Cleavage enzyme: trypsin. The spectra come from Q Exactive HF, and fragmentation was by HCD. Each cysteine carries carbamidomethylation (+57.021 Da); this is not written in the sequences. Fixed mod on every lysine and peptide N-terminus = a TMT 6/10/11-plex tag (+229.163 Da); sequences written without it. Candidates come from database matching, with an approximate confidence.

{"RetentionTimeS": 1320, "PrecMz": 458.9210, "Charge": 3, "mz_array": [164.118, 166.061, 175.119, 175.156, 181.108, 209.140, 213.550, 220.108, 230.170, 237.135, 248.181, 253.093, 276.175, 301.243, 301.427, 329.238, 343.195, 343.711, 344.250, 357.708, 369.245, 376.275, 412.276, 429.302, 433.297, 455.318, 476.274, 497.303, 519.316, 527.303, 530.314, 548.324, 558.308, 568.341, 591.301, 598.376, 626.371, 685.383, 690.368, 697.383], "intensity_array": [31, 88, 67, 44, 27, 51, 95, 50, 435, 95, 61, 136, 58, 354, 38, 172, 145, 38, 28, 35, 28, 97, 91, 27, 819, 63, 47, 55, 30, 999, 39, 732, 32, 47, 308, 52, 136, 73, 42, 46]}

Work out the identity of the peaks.
209.140 (internal-VH-CO), 230.170 (cleaved tag), 237.135 (internal-VH), 253.093 (internal-HD), 301.243 (a1), 329.238 (b1), 343.195 (y4 2+), 376.275 (y1), 412.276 (b2-CH4SO), 433.297 (y2), 476.274 (b2), 527.303 (b3-CH4SO), 530.314 (y3-H2O), 548.324 (y3), 591.301 (b3), 626.371 (b4-CH4SO), 685.383 (y4), 690.368 (b4)

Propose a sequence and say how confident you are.
  VM[+15.9949]DVHDGK: 99%

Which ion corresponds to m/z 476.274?
m/z 476.274 is labelled b2, which refers to the first 2 residues (VM), charge 1+.

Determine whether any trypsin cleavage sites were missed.
Zero.